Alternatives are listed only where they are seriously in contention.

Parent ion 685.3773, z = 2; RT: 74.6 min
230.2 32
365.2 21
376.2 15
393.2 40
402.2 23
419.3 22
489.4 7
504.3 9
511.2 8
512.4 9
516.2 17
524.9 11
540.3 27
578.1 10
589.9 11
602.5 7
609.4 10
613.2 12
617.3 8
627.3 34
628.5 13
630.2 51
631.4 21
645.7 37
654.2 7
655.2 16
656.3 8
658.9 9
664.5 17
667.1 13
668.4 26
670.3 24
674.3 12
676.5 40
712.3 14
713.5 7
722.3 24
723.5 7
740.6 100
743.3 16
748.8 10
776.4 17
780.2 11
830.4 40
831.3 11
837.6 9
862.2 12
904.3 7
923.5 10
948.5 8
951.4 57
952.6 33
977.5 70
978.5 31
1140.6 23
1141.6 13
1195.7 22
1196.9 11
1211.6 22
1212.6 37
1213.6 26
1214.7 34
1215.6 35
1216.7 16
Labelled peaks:
| m/z | ion |
|---|---|
| 419.3 | y3+ |
| 630.2 | y5+ |
| 743.3 | y6+ |
| 830.4 | y7+ |
| 977.5 | y8+ |
| 489.4 | y8++ |
| 393.2 | b1+ |
| 540.3 | b2+ |
| 627.3 | b3+ |
| 837.6 | b5+ |
| 951.4 | b6+ |
| 1195.7 | b8+ |
| 402.2 | y3-NH3+ |
| 516.2 | y4-NH3+ |
| 365.2 | a1+ |
| 512.4 | a2+ |
| 923.5 | a6+ |
| 676.5 | p-H2O++ |
| 628.5 | b3+ isotope |
| 831.3 | y7+ isotope |
| 952.6 | b6+ isotope |
| 978.5 | y8+ isotope |
Sequences that fit:
1) [TMT6plex]-YFSLPNPFR [confident, 99%]
Intensity explained: 44%; Cleavages seen: 7 of 8; Protein: Insulin receptor substrate 4 (IRS4, O14654); Residues: 808-816; Organism: Homo sapiens; Neutral mass: 1368.740 Da; Cleavage: one end was not made by the enzyme

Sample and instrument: Sample from Homo sapiens. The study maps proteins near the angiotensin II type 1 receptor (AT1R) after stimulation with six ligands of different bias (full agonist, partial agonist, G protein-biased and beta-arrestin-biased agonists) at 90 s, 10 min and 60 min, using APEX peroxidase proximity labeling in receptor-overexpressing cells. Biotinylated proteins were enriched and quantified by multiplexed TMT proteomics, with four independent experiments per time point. The digest was prepared with trypsin. Fragmentation by CID. Expect fragment mass errors of up to 0.5 m/z.